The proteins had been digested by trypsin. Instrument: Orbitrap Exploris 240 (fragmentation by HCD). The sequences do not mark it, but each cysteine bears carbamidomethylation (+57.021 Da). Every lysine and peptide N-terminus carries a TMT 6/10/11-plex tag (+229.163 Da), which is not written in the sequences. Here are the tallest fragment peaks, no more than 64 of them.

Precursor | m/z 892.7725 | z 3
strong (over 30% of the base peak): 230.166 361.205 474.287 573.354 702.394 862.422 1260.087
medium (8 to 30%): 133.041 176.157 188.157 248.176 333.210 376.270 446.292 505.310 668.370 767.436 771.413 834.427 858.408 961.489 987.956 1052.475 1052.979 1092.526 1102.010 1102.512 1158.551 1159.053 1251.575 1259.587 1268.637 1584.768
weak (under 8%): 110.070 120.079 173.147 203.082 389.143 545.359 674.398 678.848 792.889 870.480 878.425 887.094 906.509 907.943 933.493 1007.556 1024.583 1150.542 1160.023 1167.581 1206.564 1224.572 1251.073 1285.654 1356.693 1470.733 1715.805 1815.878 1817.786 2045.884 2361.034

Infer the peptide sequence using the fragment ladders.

For the precursor at m/z 892.7725 in charge state 3+, the neutral mass is 2675.296 Da.

The y-ion series, read from the C-terminus, with a start of 19.018 (water plus a proton):
y1 376.270: +357.252 = K(+229.16)
y2 505.310: +129.040 = E
y3 668.370: +163.060 = Y
y4 767.436: +99.066 = V
y6 1024.583: +257.147 = possibly R + T (order not shown)
y8 1285.654: +261.071 = possibly C(+57.02) + T, or M(+15.99) + N (order not shown)
y9 1356.693: +71.039 = A
y10 1470.733: +114.040 = N
y11 1584.768: +114.035 = N
y12 1715.805: +131.037 = M
From the final y ion to the full peptide (MH+): 960.50 = an open gap

b fragments, read from the N-terminus, starting with one proton (1.007):
b1 361.205: +360.198 = M with the terminal +229.16
b2 474.287: +113.082 = L/I
b3 573.354: +99.067 = V
b4 702.394: +129.040 = E
b5 862.422: +160.028 = C(+57.02)
b6 961.489: +99.067 = V
b7 1092.526: +131.037 = M
b8 1206.564: +114.038 = N

Putting the steps together: MLVECVMNNA<261.071><257.147>VYEK. This is not a full sequence. L is written for L/I.

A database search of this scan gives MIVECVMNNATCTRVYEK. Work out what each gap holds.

261.071 Da is TC(+57.02), whose residues add up to 261.078.
257.147 Da is TR, whose residues add up to 257.149.
Calculated mass 2675.331 Da; observed 2675.296 Da.

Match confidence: 99%
Peak labels: {"y1 +K": 376.270, "y2 +E": 505.310, "y3 +Y": 668.370, "y4 +V": 767.436, "y6 +TR": 1024.583, "y8 +TC": 1285.654, "y9 +A": 1356.693, "y9++": 678.848, "y10 +N": 1470.733, "y11 +N": 1584.768, "y11++": 792.889, "y12 +M": 1715.805, "y12++": 858.408, "y13++ +V": 907.943, "y14++ +C": 987.956, "y15++ +E": 1052.475, "y16++ +V": 1102.010, "y17++ +I": 1158.551, "b1 +M": 361.205, "b2 +I": 474.287, "b3 +V": 573.354, "b4 +E": 702.394, "b5 +C": 862.422, "b6 +V": 961.489, "b7 +M": 1092.526, "b8 +N": 1206.564, "y5-NH3": 906.509, "y6-NH3": 1007.556, "y7-NH3": 1167.581, "y8-NH3": 1268.637, "a1": 333.210, "a2": 446.292, "a3": 545.359, "a4": 674.398, "a5": 834.427, "a6": 933.493, "prec-NH3+++": 887.094, "internal-VEC": 389.143, "C(cam) immonium": 133.041, "tag ion": 230.166, "y15++ isotope": 1052.979, "y16++ isotope": 1102.512, "y17++ isotope": 1159.053}